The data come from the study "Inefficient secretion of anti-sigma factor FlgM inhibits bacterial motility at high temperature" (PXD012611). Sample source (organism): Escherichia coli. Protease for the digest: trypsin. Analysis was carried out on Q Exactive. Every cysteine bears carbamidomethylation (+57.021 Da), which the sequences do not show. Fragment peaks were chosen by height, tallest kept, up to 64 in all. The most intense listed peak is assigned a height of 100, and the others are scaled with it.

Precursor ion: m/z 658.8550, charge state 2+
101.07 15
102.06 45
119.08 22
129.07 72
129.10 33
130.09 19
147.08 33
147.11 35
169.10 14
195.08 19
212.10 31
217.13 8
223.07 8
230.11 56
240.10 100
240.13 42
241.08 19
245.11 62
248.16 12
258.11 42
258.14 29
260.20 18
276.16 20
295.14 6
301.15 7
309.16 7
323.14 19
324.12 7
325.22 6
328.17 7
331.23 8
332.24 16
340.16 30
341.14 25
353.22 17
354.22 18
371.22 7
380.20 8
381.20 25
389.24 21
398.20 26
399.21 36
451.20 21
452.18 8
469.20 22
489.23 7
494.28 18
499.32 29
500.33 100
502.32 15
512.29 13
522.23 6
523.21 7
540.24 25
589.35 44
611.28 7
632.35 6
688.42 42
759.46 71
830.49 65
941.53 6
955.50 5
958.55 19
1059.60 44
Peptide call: EQTQAAVSLLEK
Reliability: 99%
PTMs: none | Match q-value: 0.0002 | Source protein: DNA topoisomerase 1 (topA, P06612) | Order not fixed by the main ion series: E1-Q2
Peak annotations: 147.11 = y1, 276.16 = y2, 389.24 = y3, 502.32 = y4, 589.35 = y5, 688.42 = y6, 759.46 = y7, 830.49 = y8, 958.55 = y9, 1059.60 = y10, 258.11 = b2, 129.10 = y1-H2O, 130.09 = y1-NH3, 258.14 = y2-H2O, 941.53 = y9-NH3, 240.10 = b2-H2O, 241.08 = b2-NH3, 341.14 = b3-H2O, 469.20 = b4-H2O, 540.24 = b5-H2O, 611.28 = b6-H2O, 102.06 = a1, 230.11 = a2, 301.15 = internal-TQA, 101.07 = immonium Q